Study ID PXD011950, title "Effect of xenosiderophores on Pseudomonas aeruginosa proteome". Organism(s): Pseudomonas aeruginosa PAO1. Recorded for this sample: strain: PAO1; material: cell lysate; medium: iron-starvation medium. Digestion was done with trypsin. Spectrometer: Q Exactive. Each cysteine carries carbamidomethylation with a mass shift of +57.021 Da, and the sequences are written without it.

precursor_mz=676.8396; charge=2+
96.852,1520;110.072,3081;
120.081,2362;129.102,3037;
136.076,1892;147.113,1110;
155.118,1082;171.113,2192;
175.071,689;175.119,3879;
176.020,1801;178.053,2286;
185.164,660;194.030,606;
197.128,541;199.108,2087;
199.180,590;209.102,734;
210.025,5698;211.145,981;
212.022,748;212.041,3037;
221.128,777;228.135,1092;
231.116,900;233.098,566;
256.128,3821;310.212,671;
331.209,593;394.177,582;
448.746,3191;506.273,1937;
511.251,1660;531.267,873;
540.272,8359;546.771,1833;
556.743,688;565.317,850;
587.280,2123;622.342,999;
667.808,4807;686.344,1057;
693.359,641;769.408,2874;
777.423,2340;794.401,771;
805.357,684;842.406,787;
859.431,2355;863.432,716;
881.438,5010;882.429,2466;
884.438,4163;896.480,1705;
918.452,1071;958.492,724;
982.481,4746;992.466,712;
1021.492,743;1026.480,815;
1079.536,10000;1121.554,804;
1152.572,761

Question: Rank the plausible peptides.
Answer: SSVPTSTDFNGLK, near certain

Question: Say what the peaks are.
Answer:
147.113,y1
693.359,y6
794.401,y7
881.438,y8
982.481,y9
1079.536,y10
540.272,y10(2+)
175.071,b2
129.102,y1-18
863.432,y8-18
531.267,y10-18(2+)
256.128,b3-18
120.081,Imm-F
Apparently also in the isolation window: EMAHDFGPHGVR, 2+, precursor 676.81. Ions: y1 175.119, y3 331.209, y5 565.317, y6 622.342, y7 769.408, y8 884.438, y9 1021.492